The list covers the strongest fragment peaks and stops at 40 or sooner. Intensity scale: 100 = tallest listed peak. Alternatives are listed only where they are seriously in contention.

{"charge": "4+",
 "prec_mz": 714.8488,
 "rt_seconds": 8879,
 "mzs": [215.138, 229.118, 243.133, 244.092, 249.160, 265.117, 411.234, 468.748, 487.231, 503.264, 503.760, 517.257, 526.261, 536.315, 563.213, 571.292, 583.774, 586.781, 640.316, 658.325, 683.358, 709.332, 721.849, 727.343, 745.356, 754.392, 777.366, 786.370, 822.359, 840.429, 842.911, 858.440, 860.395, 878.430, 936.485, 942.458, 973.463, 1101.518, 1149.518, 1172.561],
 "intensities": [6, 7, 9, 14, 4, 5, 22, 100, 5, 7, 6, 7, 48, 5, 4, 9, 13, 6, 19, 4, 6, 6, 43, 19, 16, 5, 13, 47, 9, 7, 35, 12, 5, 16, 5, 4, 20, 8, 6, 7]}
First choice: IPTVC(+57.02)SSLDQALEYLDN(+0.98)DREFLTR (prob. 80%); else PITVC(+57.02)SSLDQALEYLDN(+0.98)DREFLTR (prob. 20%)
Observed mass: 2855.366 Da
Ion assignments, assuming the first: internal LT at 215.138 | internal LD at 229.118 | internal LE at 243.133 | internal DQ at 244.092 | y6^2 at 411.234 | y7^2 at 468.748 | y8-H2O^2 at 517.257 | y8^2 at 526.261 | y4 at 536.315 | b5 at 571.292 | y9^2 at 583.774 | y10^2 at 640.316 | b6 at 658.325 | y11^2 at 721.849 | b7-H2O at 727.343 | b7 at 745.356 | y12-H2O^2 at 777.366 | y12^2 at 786.370 | b8-H2O at 840.429 | y13^2 at 842.911 | b8 at 858.440 | y14^2 at 878.430 | y7 at 936.485 | y15^2 at 942.458 | b9 at 973.463 | b10 at 1101.518 | y9-NH3 at 1149.518 | b11 at 1172.561

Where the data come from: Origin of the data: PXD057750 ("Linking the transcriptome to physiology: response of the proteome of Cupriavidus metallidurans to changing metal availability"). Organism of origin: Cupriavidus metallidurans CH34. Sample details: medium: Tris-buffered mineral salt medium with sodium gluconate. The sample was digested using trypsin. Tandem mass spectra were obtained on Orbitrap Exploris 480 by means of HCD fragmentation.